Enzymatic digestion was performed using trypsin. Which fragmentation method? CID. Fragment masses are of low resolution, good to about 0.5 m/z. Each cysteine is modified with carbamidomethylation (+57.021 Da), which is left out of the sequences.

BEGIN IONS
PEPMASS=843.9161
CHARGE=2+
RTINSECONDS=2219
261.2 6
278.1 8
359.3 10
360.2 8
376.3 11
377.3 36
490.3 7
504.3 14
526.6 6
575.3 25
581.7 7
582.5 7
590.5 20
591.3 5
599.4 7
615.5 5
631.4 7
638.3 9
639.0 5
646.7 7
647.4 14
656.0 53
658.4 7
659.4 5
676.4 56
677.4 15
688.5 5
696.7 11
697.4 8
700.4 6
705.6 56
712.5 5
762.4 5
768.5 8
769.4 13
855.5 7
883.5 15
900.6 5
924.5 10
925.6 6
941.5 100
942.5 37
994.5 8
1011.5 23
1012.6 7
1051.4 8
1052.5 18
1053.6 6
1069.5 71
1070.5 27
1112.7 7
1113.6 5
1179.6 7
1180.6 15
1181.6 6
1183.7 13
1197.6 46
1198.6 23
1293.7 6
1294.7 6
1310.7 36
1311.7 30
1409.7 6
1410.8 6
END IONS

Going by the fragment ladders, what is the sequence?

Neutral mass 1685.818 Da (precursor m/z 843.9161, 2+).

We read the y series from the C-terminus, starting from water plus a proton (19.018):
y 376.3: +357.3 = a stretch of undetermined residues
y 504.3: +128.0 = K/Q
y 575.3: +71.0 = A
y 676.4: +101.1 = T
y 941.5: +265.1 = a gap that may be H + K/Q (this step gives no order)
y 1069.5: +128.0 = K/Q
y 1197.6: +128.1 = K/Q
y 1310.7: +113.1 = L/I
y 1409.7: +99.0 = V
From: last y ion; to: whole peptide (MH+); difference: 277.1 = a gap that may be N + Y (this step gives no order)

Reading from the N-terminal end, the b series starts at a proton (1.007):
b2 278.1: +277.1 = a gap that may be N + Y (this step gives no order)
b3 377.3: +99.2 = V
b4 490.3: +113.0 = L/I
b 883.5: +393.2 = a stretch of undetermined residues
b 1011.5: +128.0 = K/Q
b 1112.7: +101.2 = T
b 1183.7: +71.0 = A

Joining the ladders at b 883.5 and y 941.5: 137.2 = H

These steps get as far as {277.1}VL(K/Q)(K/Q)H(K/Q)TA(K/Q){357.3}, leaving the gaps open. I and L are not distinguished.

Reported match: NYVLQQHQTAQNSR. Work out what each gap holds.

- NY: calculated 277.106, observed 277.1
- NSR: calculated 357.176, observed 357.3
The whole peptide comes to 1685.823 Da, against 1685.818 measured.

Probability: 0.99
Fragment ions: 261.2 -> b2-NH3; 278.1 -> b2; 359.3 -> b3-H2O or y3-NH3; 376.3 -> y3; 377.3 -> b3; 490.3 -> b4; 504.3 -> y4; 575.3 -> y5; 590.5 -> y10-H2O++ or a5; 599.4 -> y10++; 656.0 -> y11++; 658.4 -> y6-H2O; 676.4 -> y6; 677.4 -> y6 iso1; 705.6 -> y12++; 855.5 -> a7; 883.5 -> b7; 924.5 -> y8-NH3; 925.6 -> y8-NH3 iso1; 941.5 -> y8; 942.5 -> y8 iso1; 994.5 -> b8-NH3; 1011.5 -> b8; 1012.6 -> b8 iso1; 1052.5 -> y9-NH3; 1053.6 -> y9-NH3 iso1; 1069.5 -> y9; 1070.5 -> y9 iso1; 1112.7 -> b9; 1113.6 -> b9 iso1; 1179.6 -> y10-H2O; 1180.6 -> y10-NH3; 1181.6 -> y10-NH3 iso1; 1183.7 -> b10; 1197.6 -> y10; 1198.6 -> y10 iso1; 1294.7 -> b11-NH3; 1310.7 -> y11; 1409.7 -> y12; 1410.8 -> y12 iso1